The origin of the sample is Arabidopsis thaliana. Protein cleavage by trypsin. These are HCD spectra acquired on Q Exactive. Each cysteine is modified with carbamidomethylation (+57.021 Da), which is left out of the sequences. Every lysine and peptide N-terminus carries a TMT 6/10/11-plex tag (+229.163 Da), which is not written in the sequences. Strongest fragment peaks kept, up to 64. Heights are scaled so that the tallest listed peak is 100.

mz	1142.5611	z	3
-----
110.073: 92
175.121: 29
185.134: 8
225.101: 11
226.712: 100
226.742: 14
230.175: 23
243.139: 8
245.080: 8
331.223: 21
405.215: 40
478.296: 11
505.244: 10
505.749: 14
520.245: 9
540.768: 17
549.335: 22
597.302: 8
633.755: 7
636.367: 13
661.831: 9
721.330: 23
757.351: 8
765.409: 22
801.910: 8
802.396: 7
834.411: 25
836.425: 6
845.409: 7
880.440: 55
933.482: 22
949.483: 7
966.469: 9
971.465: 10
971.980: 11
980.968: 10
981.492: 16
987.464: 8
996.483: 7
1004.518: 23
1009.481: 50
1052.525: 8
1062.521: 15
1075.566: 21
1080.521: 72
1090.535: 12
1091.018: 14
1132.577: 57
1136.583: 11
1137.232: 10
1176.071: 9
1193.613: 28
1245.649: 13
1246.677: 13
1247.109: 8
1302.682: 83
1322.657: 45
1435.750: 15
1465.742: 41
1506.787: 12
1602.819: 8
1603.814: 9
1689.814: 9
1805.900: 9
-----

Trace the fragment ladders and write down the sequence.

With m/z 1142.5611 and charge 3+, the precursor has a neutral mass of 3424.661 Da.

Series: y; read from: C-terminus; start: water plus a proton (19.018):
y1 175.121: +156.103 = R
y3 405.215: +230.094 = a gap (could be E + T, or M + V, in either order)
y4 520.245: +115.030 = D
y6 721.330: +201.085 = a gap (could be N + S, in either order)
y7 834.411: +113.081 = L/I
y8 933.482: +99.071 = V
y9 1004.518: +71.036 = A
y10 1075.566: +71.048 = A
y11 1132.577: +57.011 = G
y12 1245.649: +113.072 = L/I
y13 1302.682: +57.033 = G
y14 1465.742: +163.060 = Y
y15 1602.819: +137.077 = H
The whole peptide (MH+) lies 1822.85 above the last y ion, matching a gap that this step does not resolve

b series | from N-terminus | start H+ (1.007):
b1 331.223: +330.216 = T with the terminal +229.16
b2 478.296: +147.073 = F
b3 549.335: +71.039 = A
b4 636.367: +87.032 = S
b5 765.409: +129.042 = E
b6 880.440: +115.031 = D
b7 1009.481: +129.041 = E
b8 1080.521: +71.040 = A
b9 1193.613: +113.092 = L/I
b10 1322.657: +129.044 = E
b11 1435.750: +113.093 = L/I
b12 1506.787: +71.037 = A

Joining the ladders at b 1506.787 and y 1602.819: 317.07 = a gap that this step does not resolve

That gives TFASEDEALELA[317.07]HYGLGAAVL[201.085]D[230.094]R; these steps do not settle the rest. L is written for L/I.

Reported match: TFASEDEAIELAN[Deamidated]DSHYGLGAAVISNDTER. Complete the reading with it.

N[Deamidated]DS accounts for the 317.07 gap (calc. 317.086).
SN accounts for the 201.085 gap (calc. 201.075).
TE accounts for the 230.094 gap (calc. 230.090).
Calculated mass 3424.611 Da; observed 3424.661 Da.

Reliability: 85%
Peaks accounted for: 110.073: imm. H | 175.121: y1 | 185.134: internal-AI | 225.101: internal-SH | 230.175: intact tag | 243.139: internal-IE | 245.080: internal-ED | 331.223: b1 | 405.215: y3 | 478.296: b2 | 520.245: y4 | 549.335: b3 | 636.367: b4 | 721.330: y6 | 765.409: b5 | 801.910: y15^2 | 834.411: y7 | 836.425: y16-H2O^2 | 880.440: b6 | 933.482: y8 | 971.980: b16-H2O^2 | 980.968: b16^2 | 981.492: a7 | 1004.518: y9 | 1009.481: b7 | 1052.525: y20^2 | 1062.521: b17^2 | 1075.566: y10 | 1080.521: b8 | 1091.018: b18^2 | 1132.577: y11 | 1176.071: b20^2 | 1193.613: b9 | 1245.649: y12 | 1247.109: b22^2 | 1302.682: y13 | 1322.657: b10 | 1435.750: b11 | 1465.742: y14 | 1506.787: b12 | 1602.819: y15 | 1603.814: b13-H2O